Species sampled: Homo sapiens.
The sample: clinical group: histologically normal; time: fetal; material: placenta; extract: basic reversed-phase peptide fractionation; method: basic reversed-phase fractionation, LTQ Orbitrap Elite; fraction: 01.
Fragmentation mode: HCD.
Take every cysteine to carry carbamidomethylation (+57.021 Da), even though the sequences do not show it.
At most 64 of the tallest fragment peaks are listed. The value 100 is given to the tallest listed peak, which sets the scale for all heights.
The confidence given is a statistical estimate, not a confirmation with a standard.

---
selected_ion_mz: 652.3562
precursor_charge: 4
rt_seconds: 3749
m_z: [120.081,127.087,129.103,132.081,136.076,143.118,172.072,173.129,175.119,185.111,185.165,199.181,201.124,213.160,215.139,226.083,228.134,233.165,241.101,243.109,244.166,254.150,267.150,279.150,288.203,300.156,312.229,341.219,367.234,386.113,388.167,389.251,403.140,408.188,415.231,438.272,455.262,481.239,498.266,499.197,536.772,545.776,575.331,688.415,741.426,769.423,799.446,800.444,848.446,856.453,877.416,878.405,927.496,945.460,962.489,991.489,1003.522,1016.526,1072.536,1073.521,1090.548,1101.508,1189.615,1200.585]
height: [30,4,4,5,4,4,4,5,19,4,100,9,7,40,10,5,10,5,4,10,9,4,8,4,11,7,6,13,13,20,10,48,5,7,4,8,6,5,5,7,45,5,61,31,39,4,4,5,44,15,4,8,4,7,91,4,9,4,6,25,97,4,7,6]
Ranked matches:
1. [Acetyl]-ALGKHLTSNSPRLVQNCLWTLR - good, 90%
Modified residues: acetylation on the N-terminus; Elemental formula: C114H188N36O32S; Theoretical neutral mass: 2605.3911 Da; Matched intensity: 70%; Cleavages seen: 9 of 21; From protein: Junction plakoglobin (JUP, P14923); Position in protein: 356-377
Assigned peaks:
ion	m/z
int(LV-CO)	185.165
y_8	1090.548
y_7	962.489
y_4	575.331
y_3	389.251
y_8-H2O++	536.772
y_6	848.446
int(LV)	213.160
y_5	688.415
y_8-NH3	1073.521
y_1	175.119
int(LVQ)	341.219
y_2	288.203
int(NCL)	388.167
int(LT)	215.139
int(VQ)	228.134
int(QN)	243.109
y_7-NH3	945.460
y_9	1189.615
y_8-H2O	1072.536
int(LVQN)	455.262
int(QNC)	403.140
y_8++	545.776
y_12-H2O++	769.423